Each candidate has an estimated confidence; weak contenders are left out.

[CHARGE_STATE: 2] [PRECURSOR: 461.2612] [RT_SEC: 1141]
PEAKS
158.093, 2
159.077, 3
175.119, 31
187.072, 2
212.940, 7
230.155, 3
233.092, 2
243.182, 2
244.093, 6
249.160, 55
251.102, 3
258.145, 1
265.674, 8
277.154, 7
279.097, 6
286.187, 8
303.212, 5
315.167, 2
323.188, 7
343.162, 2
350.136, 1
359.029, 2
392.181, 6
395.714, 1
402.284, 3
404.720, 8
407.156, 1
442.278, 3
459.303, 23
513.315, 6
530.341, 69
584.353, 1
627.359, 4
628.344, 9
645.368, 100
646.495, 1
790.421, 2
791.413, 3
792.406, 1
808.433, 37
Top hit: LYDAGVKR (0.99)
PTMs: none | Precursor mass error: -0.1 ppm | Explained intensity: 96% | Neutral mass: 920.508 Da | Order not shown by the fragments: none
Marked peaks: 158.093 y1-NH3, 159.077 internal DA-CO, 175.119 y1, 187.072 internal DA, 230.155 y4++, 244.093 internal DAG, 249.160 a2, 251.102 internal YD-CO, 265.674 y5++, 277.154 b2, 279.097 internal YD, 286.187 y2-NH3, 303.212 y2, 323.188 y6++, 343.162 internal DAGV, 350.136 internal YDA, 392.181 b3, 395.714 y7-H2O++, 402.284 y3, 404.720 y7++, 407.156 internal YDAG, 442.278 y4-NH3, 459.303 y4, 513.315 y5-NH3, 530.341 y5, 627.359 y6-H2O, 628.344 y6-NH3, 645.368 y6, 790.421 y7-H2O, 791.413 y7-NH3, 808.433 y7

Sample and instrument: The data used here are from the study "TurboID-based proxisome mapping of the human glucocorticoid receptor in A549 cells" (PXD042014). The material is from Homo sapiens. Experimental condition: strain: A549; material: cells; extract: streptavidin pull-down of biotinylated proteins. The digestion used trypsin. How were the spectra acquired? On Q Exactive HF, using HCD.